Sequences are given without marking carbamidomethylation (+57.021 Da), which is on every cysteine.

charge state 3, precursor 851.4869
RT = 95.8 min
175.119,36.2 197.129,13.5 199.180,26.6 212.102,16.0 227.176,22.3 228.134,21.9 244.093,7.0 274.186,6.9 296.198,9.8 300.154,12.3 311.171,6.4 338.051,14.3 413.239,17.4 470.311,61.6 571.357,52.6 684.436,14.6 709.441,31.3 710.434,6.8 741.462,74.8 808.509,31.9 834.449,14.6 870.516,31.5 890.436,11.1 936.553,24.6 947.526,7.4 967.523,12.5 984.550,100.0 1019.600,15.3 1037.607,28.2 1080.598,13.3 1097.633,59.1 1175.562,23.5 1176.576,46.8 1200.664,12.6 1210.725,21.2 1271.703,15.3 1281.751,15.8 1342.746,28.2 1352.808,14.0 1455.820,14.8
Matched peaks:
y1 +R: 175.12
y2 +V: 274.19
y4 +PV: 470.31
y5 +T: 571.36
y6 +I: 684.44
y7 +G: 741.46
y8 +E: 870.52
y9 +N: 984.55
y10 +L: 1097.63
y11 +L: 1210.73
y12 +A: 1281.75
y13 +A: 1352.81
b7: 709.44
b8 +V: 808.51
b9 +Q: 936.55
b10 +T: 1037.61
b11 +Y: 1200.66
b12 +A: 1271.70
b13 +A: 1342.75
b14 +L: 1455.82
y9-NH3: 967.52
y10-NH3: 1080.60
b10-H2O: 1019.60
internal PV: 197.13
internal LL-CO: 199.18
internal LL: 227.18
internal VQ: 228.13
internal NE: 244.09
internal PVV: 296.20
internal EGI: 300.15
Call: TGVRPVVVQTYAALLNEGITPVVR
Confidence in the match: 0.99
Alternatives: -
Elemental formula: C115H194N32O33 | Error: -3.8 ppm | Explained intensity: 83%

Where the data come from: The origin of the sample is Microbacterium sp. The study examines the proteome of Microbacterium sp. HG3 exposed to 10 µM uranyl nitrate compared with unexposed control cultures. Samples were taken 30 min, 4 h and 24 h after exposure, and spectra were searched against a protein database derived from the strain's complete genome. Experimental condition: strain: HG3. Peptides were produced with trypsin as the protease. Which instrument? Q Exactive HF.